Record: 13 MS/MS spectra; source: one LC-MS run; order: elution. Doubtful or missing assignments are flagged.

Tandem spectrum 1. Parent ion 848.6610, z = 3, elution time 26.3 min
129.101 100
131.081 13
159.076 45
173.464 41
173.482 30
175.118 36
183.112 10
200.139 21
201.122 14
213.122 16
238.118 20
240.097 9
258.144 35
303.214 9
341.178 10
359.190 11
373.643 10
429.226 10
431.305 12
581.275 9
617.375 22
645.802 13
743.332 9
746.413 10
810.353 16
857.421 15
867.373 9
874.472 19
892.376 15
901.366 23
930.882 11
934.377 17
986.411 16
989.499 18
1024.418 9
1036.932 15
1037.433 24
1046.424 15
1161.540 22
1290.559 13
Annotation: a2 = 131.081, b2 = 159.076, y1 = 175.118, b3 = 258.144, y2 = 303.214, b4-18 = 341.178, b4 = 359.190, y7-17(2+) = 429.226, y3 = 431.305, y10(2+) = 581.275, y5 = 617.375, y11(2+) = 645.802, y6 = 746.413, y7 = 874.472, y8 = 989.499, y10 = 1161.540
Candidates:
1) TGVTSTS(ph)DS(ph)EEEGDDQEGEKKR 25%
2) TGVTST(ph)S(ph)DSEEEGDDQEGEKKR 20%
3) TGVTS(ph)TS(ph)DSEEEGDDQEGEKKR 15%
4) TGVTS(ph)TSDS(ph)EEEGDDQEGEKKR 15%
Neutral mass: 2542.961 Da

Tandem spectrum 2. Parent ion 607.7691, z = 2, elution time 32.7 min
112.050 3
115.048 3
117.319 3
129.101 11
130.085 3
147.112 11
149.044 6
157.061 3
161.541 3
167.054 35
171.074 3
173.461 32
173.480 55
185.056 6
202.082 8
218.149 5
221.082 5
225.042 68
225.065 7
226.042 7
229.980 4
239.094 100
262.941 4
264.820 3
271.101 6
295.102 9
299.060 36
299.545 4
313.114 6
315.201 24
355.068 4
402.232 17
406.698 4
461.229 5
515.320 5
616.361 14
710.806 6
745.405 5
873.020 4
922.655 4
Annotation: y1-18 = 129.101, y1-17 = 130.085, y1 = 147.112, b2-17 = 185.056, b2 = 202.082, y2 = 218.149, b3-98 = 271.101, y3 = 315.201, y4 = 402.232, y5 = 515.320, y6 = 616.361, y7 = 745.405
Candidates:
1) SNS(ph)TETLSPAK 90%
2) SNST(ph)ETLSPAK 10%
Elemental formula: C46H80N13O23P | Bond coverage: 8 of 10 | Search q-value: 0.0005 | Taxon: Homo sapiens | Neutral mass: 1213.524 Da

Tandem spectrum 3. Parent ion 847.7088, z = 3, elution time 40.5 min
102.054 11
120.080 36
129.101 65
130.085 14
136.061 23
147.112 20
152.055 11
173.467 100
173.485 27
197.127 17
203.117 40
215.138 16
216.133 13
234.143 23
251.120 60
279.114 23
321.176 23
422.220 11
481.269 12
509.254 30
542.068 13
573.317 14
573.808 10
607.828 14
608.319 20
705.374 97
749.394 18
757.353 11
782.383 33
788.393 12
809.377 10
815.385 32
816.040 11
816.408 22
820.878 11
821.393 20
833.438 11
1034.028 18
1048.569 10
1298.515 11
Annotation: immonium E = 102.054, immonium F = 120.080, y1-18 = 129.101, y1-17 = 130.085, y1 = 147.112, internal-PV = 197.127, y2-18 = 216.133, y2 = 234.143, a2 = 251.120, b2 = 279.114, y3 = 321.176, y4 = 422.220, y9(2+) = 481.269, y5 = 509.254, y11(2+) = 573.317, y12-98(2+) = 607.828, y6 = 608.319, y7 = 705.374, y15-98(2+) = 749.394, y8-17 = 816.408, y8 = 833.438, y10 = 1048.569, b11-98 = 1298.515
Candidates:
1) FMEQSRS(ph)PSVS(ph)PSKQPVSTSSK 60%
2) FMEQS(ph)RSPSVS(ph)PSKQPVSTSSK 20%
3) FMEQSRS(ph)PS(ph)VSPSKQPVSTSSK 10%
Taxon: Homo sapiens | Neutral mass: 2540.105 Da

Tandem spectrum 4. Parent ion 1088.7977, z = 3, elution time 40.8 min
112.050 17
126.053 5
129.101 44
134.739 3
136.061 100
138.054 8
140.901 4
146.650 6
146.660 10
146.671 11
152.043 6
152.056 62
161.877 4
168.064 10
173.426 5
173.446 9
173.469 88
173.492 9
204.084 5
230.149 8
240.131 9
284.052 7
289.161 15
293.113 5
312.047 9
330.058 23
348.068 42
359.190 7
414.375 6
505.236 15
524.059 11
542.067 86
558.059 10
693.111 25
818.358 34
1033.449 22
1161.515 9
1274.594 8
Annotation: b2 = 230.149, y3 = 289.161, b3 = 359.190, y5 = 505.236, y8 = 818.358, y10 = 1033.449, y11 = 1161.515, y12 = 1274.594
Candidates:
1) TKEYVS(ph)NDAAQSDDEEKLQSQPTDTDGGR 40%
2) TKEY(ph)VSNDAAQSDDEEKLQSQPTDTDGGR 30%
3) TKEYVSNDAAQS(ph)DDEEKLQSQPTDTDGGR 20%
Taxon: Homo sapiens | Neutral mass: 3263.371 Da

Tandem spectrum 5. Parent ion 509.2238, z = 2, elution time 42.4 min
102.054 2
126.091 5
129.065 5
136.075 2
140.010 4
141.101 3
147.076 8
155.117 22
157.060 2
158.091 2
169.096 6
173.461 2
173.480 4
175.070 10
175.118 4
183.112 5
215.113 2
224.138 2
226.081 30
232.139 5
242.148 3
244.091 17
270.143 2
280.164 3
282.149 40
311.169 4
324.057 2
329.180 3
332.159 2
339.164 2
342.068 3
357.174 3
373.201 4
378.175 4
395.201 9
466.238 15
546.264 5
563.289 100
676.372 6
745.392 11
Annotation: immonium Y = 136.075, internal-PA-28 = 141.101, a2 = 147.076, b2-18 = 157.060, y1-17 = 158.091, internal-PA = 169.096, b2 = 175.070, y1 = 175.118, y2-17 = 215.113, y2 = 232.139, b3-98 = 244.091, y5(2+) = 282.149, b3-18 = 324.057, internal-PAY = 332.159, b3 = 342.068, b4-98 = 357.174, y7-98(2+) = 373.201, y3-17 = 378.175, y3 = 395.201, y4 = 466.238, y5-17 = 546.264, y5 = 563.289, y6 = 676.372, y7-98 = 745.392
Candidates:
1) SSS(ph)LPAYGR 98%
Elemental formula: C40H65N12O17P | Bond coverage: 7 of 8 | Taxon: Homo sapiens | Neutral mass: 1016.433 Da

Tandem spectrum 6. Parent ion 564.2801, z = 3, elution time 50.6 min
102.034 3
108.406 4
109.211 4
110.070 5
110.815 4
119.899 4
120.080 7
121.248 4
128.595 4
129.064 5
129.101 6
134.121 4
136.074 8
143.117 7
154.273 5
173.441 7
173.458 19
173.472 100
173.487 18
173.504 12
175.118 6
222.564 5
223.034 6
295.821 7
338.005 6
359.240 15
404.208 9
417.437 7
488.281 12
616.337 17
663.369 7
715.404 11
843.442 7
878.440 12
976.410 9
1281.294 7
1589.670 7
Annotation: y1 = 175.118, y3 = 359.240, b9-98(2+) = 404.208, y4 = 488.281, y5 = 616.337, y6 = 715.404, b10-98 = 878.440, b10 = 976.410
Candidates:
1) S(ph)VPRGEAAGAVQELAR 90%
Elemental formula: C67H116N23O26P | Bond coverage: 5 of 15 | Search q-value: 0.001 | Taxon: Homo sapiens | Neutral mass: 1689.818 Da

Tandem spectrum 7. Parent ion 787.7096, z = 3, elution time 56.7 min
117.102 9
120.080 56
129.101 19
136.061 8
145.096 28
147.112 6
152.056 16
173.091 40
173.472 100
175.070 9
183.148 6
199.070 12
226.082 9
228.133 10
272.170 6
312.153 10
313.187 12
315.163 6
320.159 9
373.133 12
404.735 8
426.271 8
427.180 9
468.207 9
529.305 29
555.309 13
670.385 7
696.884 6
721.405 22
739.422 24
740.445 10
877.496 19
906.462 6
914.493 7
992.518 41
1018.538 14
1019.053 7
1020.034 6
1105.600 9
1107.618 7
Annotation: immonium F = 120.080, y1-18 = 129.101, a2 = 145.096, y1 = 147.112, b2 = 173.091, y5-17(2+) = 313.187, b3 = 320.159, y7-98(2+) = 404.735, internal-PSKL = 426.271, y4 = 529.305, internal-PSKLE = 555.309, y10-98 = 1107.618
Candidates:
1) TAFPSKLETT(ph)PTTS(ph)PLPERK 50%
2) TAFPS(ph)KLETTPTTS(ph)PLPERK 15%
3) TAFPSKLET(ph)TPTTS(ph)PLPERK 10%
Neutral mass: 2360.107 Da

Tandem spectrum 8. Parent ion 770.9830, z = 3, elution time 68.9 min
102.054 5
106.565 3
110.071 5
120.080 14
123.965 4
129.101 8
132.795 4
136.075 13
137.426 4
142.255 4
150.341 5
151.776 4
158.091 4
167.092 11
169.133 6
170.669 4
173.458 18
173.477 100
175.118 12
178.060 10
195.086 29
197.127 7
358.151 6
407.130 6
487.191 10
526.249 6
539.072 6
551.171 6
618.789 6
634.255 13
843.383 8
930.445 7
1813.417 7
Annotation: immonium E = 102.054, immonium H = 110.071, immonium F = 120.080, immonium Y = 136.075, y1-17 = 158.091, a2 = 167.092, y1 = 175.118, b2 = 195.086, b3 = 358.151, b4 = 487.191, internal-PVVDD = 526.249, b5 = 634.255
Candidates:
1) GHYEFPVVDDLS(ph)S(ph)GDTKER 40%
2) GHYEFPVVDDLS(ph)SGDT(ph)KER 25%
3) GHYEFPVVDDLSS(ph)GDT(ph)KER 25%
Taxon: Homo sapiens | Neutral mass: 2309.927 Da

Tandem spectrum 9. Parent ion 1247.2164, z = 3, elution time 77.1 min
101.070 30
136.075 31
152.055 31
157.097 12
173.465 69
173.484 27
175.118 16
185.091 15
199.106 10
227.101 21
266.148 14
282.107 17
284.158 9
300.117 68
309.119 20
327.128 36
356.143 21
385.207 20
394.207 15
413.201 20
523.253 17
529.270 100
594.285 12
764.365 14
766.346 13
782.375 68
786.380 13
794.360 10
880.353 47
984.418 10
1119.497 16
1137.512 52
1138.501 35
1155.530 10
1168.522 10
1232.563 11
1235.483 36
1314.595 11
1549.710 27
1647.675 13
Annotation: immonium Q = 101.070, immonium Y = 136.075, internal-PS-28 = 157.097, y1 = 175.118, internal-PS = 185.091, internal-PE-28 = 199.106, internal-PE = 227.101, internal-PPA = 266.148, internal-PSD-18 = 282.107, internal-PSD = 300.117, b3-18 = 327.128, internal-PEE = 356.143, internal-PPAQ = 394.207, internal-PSDL = 413.201, y4 = 529.270, internal-PPAQEA = 594.285, y7-98 = 782.375, b8 = 794.360, y7 = 880.353, y10-98 = 1137.512, y10 = 1235.483, y14-98 = 1549.710, y14 = 1647.675
Candidates:
1) ESQPSPPAQEAGYSTLAQSYPSDLPEEPSS(ph)PQER 50%
2) ESQPSPPAQEAGYSTLAQSYPSDLPEEPS(ph)SPQER 10%
Neutral mass: 3738.627 Da

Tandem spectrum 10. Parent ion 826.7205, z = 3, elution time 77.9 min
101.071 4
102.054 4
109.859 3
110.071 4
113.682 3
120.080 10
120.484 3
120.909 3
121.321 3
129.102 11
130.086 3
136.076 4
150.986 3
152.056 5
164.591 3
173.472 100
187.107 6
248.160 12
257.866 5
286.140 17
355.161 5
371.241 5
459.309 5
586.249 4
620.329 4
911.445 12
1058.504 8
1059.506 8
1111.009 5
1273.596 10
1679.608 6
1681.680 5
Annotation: immonium Q = 101.071, immonium E = 102.054, immonium F = 120.080, y1-18 = 129.102, y1-17 = 130.086, y2 = 248.160, b3 = 286.140, y5 = 620.329, y8 = 911.445, y9 = 1058.504, y9 M+1 = 1059.506, y11 = 1273.596
Candidates:
1) LGDVS(ph)PTQIDVSQFGSFKEDTK 80%
2) LGDVSPT(ph)QIDVSQFGSFKEDTK 10%
Taxon: Homo sapiens | Neutral mass: 2477.140 Da

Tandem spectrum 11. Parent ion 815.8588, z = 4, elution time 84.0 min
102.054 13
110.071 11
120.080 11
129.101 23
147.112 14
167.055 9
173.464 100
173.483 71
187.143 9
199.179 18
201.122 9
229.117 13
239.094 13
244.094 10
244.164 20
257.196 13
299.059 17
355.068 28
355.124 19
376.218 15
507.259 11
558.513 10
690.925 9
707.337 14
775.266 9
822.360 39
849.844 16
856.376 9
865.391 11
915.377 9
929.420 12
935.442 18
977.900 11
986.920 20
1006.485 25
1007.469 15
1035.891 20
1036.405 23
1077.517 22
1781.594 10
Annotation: immonium E = 102.054, immonium H = 110.071, b2(2+) = 129.101, y1 = 147.112, b2 = 257.196, y3 = 376.218, y4 = 507.259, b18(3+) = 690.925, y6 = 707.337, y7 = 822.360, b15(2+) = 849.844, y8 = 935.442, b18-98(2+) = 986.920, y9 = 1006.485, b18(2+) = 1035.891, y10 = 1077.517
Candidates:
1) KKS(ph)EPSS(ph)PDHGSSTIEQDLAALDAEMTQK 20%
2) KKSEPS(ph)S(ph)PDHGSSTIEQDLAALDAEMTQK 15%
3) KKSEPSS(ph)PDHGSS(ph)TIEQDLAALDAEMTQK 10%
4) KKSEPSS(ph)PDHGS(ph)STIEQDLAALDAEMTQK 10%
Neutral mass: 3259.406 Da

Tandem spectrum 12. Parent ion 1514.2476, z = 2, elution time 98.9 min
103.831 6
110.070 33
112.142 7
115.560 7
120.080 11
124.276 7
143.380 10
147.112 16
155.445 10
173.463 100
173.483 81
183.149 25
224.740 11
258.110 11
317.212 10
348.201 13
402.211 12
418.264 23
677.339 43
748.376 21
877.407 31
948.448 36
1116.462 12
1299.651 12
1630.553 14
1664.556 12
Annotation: immonium H = 110.070, immonium F = 120.080, y1 = 147.112, y3 = 317.212, internal-PIH = 348.201, y4 = 418.264, b6 = 677.339, b7 = 748.376, b8 = 877.407, b9 = 948.448
Candidates:
1) (pyro)-QFAPIHAEAPEFMEMSVEQEILVTGIK 90%
Elemental formula: C137H211N31O42S2 | Bond coverage: 7 of 26 | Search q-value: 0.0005 | Taxon: Homo sapiens | Neutral mass: 3026.481 Da

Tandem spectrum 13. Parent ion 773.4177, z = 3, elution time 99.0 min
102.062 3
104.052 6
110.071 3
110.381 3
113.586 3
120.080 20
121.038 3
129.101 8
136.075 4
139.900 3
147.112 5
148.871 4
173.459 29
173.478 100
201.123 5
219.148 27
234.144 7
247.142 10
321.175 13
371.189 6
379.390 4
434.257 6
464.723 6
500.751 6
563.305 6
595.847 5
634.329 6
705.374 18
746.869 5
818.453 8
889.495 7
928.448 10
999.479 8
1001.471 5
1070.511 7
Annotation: immonium M = 104.052, immonium F = 120.080, y1-18 = 129.101, y1 = 147.112, internal-IS = 201.123, a2 = 219.148, y2 = 234.144, b2 = 247.142, y3 = 321.175, internal-LDAA = 371.189, y4 = 434.257, y5 = 563.305, y6 = 634.329, y7 = 705.374, y8 = 818.453, y9 = 889.495, b8-18 = 928.448
Candidates:
1) VFPDKEVMLDAALALAAEISSK 90%
Elemental formula: C104H172N24O33S | Bond coverage: 10 of 21 | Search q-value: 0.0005 | Taxon: Homo sapiens | Neutral mass: 2317.231 Da

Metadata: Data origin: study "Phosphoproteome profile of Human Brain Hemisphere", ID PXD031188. Species sampled: Homo sapiens. Tissue lysis with protease/phosphatase inhibitors, DTT/iodoacetamide, trypsin digestion, desalting, TiO2 phosphopeptide enrichment; label-free LC-MS/MS on Orbitrap Fusion, MaxQuant analysis. Recorded for this sample: material: brain, frontal cortex; hemisphere: left; extract: TiO2 phosphopeptide enrichment. Digestion enzyme: trypsin. Note that the data were acquired on Orbitrap Fusion with HCD fragmentation.